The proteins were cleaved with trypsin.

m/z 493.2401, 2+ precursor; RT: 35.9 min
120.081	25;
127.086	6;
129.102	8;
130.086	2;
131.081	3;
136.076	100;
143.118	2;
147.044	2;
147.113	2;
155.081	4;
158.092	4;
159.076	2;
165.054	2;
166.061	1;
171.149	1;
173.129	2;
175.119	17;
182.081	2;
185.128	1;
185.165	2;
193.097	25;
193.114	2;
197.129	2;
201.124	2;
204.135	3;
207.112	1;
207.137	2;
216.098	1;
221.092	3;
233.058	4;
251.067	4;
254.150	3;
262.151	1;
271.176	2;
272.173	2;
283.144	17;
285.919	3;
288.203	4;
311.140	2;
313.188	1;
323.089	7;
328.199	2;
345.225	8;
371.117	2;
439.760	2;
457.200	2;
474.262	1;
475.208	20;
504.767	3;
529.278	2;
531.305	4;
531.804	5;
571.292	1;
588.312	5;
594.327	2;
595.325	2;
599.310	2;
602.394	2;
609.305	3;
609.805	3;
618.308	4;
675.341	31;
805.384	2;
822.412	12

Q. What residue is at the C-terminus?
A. Arginine, written R.

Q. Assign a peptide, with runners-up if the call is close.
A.
1. YFSNEGIR (99%)

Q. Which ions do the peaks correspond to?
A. imm. F (120.081) | imm. Y (136.076) | y1-NH3 (158.092) | y1 (175.119) | y2-NH3 (271.176) | a2 (283.144) | y2 (288.203) | b2 (311.140) | y3-NH3 (328.199) | y3 (345.225) | y5 (588.312) | y6 (675.341) | y7-NH3 (805.384) | y7 (822.412)